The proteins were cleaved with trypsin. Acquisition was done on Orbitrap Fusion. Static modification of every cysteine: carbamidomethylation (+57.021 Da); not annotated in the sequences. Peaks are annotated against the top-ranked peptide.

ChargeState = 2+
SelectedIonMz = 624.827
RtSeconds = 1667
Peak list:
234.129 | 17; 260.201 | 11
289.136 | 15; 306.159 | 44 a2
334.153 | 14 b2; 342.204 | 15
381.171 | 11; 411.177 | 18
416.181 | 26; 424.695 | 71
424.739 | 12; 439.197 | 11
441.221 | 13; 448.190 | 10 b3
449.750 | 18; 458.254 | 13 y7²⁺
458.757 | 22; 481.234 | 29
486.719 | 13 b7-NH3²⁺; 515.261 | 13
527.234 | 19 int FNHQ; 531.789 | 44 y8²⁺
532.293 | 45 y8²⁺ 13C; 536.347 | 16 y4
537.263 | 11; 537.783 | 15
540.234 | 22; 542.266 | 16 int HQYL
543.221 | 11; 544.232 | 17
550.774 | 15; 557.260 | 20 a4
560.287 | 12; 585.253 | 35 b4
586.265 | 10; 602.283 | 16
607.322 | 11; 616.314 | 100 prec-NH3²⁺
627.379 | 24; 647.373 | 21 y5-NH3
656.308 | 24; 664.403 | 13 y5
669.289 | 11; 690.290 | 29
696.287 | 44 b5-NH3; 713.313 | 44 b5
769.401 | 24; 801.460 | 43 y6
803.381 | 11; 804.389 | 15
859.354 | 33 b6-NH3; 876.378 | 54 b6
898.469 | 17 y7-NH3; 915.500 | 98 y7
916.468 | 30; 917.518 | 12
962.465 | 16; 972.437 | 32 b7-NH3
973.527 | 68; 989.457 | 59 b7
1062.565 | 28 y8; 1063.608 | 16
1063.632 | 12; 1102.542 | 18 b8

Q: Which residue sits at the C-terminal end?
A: Lysine, K.

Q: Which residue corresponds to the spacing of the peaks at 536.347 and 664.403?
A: The residue matching the gap of 128.056 is glutamine (Q), residue mass 128.059.

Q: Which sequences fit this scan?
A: WFNHQYLIK
Reliability: very high

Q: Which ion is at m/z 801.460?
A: m/z 801.460 is identified as y6, representing the last 6 residues (HQYLIK), charge 1+.

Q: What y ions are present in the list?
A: y4, y5, y6, y7 and y8.

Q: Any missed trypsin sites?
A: Zero.